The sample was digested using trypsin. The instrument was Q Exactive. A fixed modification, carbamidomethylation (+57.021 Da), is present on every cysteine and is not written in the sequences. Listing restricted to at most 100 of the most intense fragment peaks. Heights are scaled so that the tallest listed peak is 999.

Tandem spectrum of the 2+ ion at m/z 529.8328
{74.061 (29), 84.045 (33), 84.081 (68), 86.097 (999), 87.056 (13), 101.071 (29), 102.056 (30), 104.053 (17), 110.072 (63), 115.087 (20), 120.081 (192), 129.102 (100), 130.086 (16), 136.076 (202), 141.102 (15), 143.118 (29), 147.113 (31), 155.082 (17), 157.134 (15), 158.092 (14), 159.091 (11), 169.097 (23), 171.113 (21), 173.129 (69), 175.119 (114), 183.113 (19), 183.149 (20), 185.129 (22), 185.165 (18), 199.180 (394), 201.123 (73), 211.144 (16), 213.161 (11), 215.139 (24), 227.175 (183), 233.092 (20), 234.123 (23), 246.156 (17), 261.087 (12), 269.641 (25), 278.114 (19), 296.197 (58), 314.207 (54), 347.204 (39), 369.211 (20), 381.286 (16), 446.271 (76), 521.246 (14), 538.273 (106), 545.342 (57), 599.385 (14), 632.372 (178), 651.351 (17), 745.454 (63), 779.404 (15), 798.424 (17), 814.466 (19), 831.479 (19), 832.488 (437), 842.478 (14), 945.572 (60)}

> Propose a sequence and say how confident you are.
ILSLSVVATR
Certainty: very high
Alternative assignments: none found

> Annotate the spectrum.
- 86.10: imm(L/I)
- 832.49: y8
- 199.18: a2
- 227.18: b2
- 632.37: y6
- 175.12: y1
- 446.27: y4
- 201.12: int LS
- 173.13: int LS-CO
- 745.45: y7
- 945.57: y9
- 296.20: b3-H2O
- 545.34: y5
- 314.21: b3
- 347.20: y3
- 143.12: int VA-CO
- 74.06: imm(T)
- 171.11: int VA
- 183.11: int LS-H2O
- 158.09: y1-NH3

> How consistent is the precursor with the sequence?
Compared with the calculated m/z (529.8320), the error amounts to +1.4 ppm.